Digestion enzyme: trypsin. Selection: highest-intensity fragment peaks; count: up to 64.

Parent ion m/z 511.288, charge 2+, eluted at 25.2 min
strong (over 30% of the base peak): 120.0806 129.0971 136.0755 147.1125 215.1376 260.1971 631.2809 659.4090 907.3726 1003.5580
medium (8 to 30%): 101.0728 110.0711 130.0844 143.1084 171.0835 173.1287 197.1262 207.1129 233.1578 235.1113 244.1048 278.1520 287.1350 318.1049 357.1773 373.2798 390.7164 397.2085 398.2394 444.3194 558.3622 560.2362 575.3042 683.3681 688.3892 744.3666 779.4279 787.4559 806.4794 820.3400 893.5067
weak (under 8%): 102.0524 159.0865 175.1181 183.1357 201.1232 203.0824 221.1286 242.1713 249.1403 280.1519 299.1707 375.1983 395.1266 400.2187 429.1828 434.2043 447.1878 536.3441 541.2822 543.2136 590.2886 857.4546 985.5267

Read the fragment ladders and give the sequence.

The precursor at m/z 511.288 with charge 2+ has a neutral mass of 1020.561 Da.

y series read C-terminus first; origin at water plus a proton (19.018):
y1 147.1125: +128.0947 = K
y2 260.1971: +113.0846 = L/I
y3 373.2798: +113.0827 = L/I
y4 444.3194: +71.0396 = A
y5 558.3622: +114.0428 = N
y6 659.4090: +101.0468 = T
y7 806.4794: +147.0704 = F
y8 893.5067: +87.0273 = S
Whole peptide (MH+) minus the last y ion: 128.06 = Q

The match is QSFTNAILK (calculated mass 1020.560 Da). The ladders do not distinguish L from I.

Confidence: 99%
Ions assigned:
- 147.1125: y1
- 260.1971: y2
- 373.2798: y3
- 444.3194: y4
- 558.3622: y5
- 659.4090: y6
- 806.4794: y7
- 893.5067: y8
- 130.0844: y1-NH3
- 447.1878: b4-NH3
- 631.2809: b6-H2O
- 744.3666: b7-H2O
- 857.4546: b8-H2O
- 101.0728: a1
- 287.1350: int. TNA
- 299.1707: int. NAI
- 400.2187: int. TNAI
- 434.2043: int. FTNA
- 120.0806: F immonium